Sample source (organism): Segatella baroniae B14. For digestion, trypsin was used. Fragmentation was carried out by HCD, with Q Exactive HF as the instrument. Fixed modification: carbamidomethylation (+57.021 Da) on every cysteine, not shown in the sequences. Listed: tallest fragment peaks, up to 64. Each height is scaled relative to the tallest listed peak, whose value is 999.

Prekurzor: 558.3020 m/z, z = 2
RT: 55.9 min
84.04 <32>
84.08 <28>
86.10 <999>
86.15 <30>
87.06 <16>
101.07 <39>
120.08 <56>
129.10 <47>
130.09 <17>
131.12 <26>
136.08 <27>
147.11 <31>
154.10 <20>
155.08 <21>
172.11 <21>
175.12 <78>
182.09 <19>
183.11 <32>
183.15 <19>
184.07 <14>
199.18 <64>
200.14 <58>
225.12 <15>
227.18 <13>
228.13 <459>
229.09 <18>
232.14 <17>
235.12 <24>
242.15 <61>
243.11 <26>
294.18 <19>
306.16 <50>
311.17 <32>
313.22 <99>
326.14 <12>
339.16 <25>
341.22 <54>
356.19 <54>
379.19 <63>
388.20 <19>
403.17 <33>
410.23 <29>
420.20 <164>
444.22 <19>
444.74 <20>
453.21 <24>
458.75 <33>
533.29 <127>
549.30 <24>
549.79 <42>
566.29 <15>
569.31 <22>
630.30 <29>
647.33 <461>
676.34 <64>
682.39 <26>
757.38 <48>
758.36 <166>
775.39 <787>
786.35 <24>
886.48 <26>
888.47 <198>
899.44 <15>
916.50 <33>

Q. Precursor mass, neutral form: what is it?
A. In daltons, 1114.589, from (m/z − 1.00728) × 2.

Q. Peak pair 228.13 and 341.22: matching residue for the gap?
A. Measured gap 113.09 versus residue mass 113.08: a match to leucine or isoleucine (L/I).

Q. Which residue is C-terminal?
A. Arginine (R)

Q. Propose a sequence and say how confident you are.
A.
- GGLIQNINMR, 0.99

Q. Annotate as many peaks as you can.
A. immonium Q-NH3 at 84.04, immonium L/I at 86.10, a2 at 87.06, immonium Q at 101.07, y1 at 175.12, internal-LI-CO at 199.18, a3 at 200.14, internal-LI at 227.18, b3 at 228.13, internal-IQ at 242.15, internal-QN at 243.11, y2 at 306.16, a4 at 313.22, b4 at 341.22, internal-IQN at 356.19, y6 2+ at 388.20, y3-NH3 at 403.17, y3 at 420.20, y7 2+ at 444.74, y4 at 533.29, prec-H2O 2+ at 549.30, prec-NH3 2+ at 549.79, b6-NH3 at 566.29, y5-NH3 at 630.30, y5 at 647.33, y6-NH3 at 758.36, y6 at 775.39, y7 at 888.47

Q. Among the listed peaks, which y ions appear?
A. y1, y2, y3, y4, y5, y6 and y7.

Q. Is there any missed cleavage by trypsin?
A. No site was missed.